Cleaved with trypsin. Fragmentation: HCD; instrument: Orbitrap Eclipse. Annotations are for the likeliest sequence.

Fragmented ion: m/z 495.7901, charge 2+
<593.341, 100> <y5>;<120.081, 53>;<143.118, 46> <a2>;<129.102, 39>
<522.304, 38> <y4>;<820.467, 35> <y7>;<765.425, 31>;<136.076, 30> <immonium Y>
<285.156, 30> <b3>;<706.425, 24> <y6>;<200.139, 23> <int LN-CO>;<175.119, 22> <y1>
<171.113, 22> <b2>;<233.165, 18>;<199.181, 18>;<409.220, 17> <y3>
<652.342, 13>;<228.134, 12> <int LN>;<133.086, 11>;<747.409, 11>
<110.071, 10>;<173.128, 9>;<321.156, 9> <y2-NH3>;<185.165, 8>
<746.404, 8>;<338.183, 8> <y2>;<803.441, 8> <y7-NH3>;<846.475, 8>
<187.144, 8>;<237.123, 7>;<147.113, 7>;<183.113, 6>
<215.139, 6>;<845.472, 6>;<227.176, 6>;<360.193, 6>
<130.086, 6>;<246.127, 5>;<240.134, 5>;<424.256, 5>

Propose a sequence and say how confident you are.
GLNIALAYR - almost certain